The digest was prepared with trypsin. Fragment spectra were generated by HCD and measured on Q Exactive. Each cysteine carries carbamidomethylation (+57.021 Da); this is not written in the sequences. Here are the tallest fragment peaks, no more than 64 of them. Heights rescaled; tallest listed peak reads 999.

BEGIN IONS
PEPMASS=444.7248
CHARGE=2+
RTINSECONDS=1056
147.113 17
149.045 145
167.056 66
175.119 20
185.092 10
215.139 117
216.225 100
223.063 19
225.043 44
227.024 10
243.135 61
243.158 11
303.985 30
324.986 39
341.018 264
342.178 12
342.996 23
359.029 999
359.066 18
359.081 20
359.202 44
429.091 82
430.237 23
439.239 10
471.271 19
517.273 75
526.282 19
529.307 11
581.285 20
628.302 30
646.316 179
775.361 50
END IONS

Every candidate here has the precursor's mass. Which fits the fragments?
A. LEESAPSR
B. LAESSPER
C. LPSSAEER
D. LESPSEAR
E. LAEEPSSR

Option A. Looking at matched b and y ions, we get 7 for A, 2 for B, 2 for C, 4 for D and 2 for E.

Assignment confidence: 99%
Matched peaks:
- 175.119: y1
- 215.139: a2
- 243.135: b2
- 342.178: y3-17
- 359.202: y3
- 430.237: y4
- 517.273: y5
- 628.302: y6-18
- 646.316: y6
- 775.361: y7